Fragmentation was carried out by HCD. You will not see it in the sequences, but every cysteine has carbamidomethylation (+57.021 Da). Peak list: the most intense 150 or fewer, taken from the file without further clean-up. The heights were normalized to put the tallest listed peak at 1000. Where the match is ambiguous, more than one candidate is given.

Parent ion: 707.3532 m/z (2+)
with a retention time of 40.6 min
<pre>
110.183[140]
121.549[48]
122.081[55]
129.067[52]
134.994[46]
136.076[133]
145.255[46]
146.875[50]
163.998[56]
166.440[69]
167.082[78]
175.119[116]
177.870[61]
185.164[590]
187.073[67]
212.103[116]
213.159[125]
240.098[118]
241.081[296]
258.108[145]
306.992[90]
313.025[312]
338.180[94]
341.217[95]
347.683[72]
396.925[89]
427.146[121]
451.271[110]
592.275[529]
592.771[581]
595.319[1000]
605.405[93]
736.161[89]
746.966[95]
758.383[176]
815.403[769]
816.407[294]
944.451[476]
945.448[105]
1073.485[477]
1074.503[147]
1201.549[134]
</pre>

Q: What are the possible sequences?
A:
1) LVQEEGYGSLYR (firm)

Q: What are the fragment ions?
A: [(136.076, "Y immonium"), (175.119, "y1"), (185.164, "a2"), (187.073, "int(EG)"), (213.159, "b2"), (240.098, "int(QE-H2O)"), (258.108, "int(QE)"), (338.180, "y2"), (341.217, "b3"), (451.271, "y3"), (592.275, "y10-H2O++"), (592.771, "y10-NH3++"), (595.319, "y5"), (758.383, "y6"), (815.403, "y7"), (816.407, "y7 M+1"), (944.451, "y8"), (945.448, "y8 M+1"), (1073.485, "y9"), (1201.549, "y10")]

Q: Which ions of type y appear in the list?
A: y1, y2, y3, y5, y6, y7, y8, y9 and y10.

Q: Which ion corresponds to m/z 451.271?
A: mz=451.271; ion=y3; description=the last 3 residues (LYR), charge 1+

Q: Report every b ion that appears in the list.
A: b2 and b3.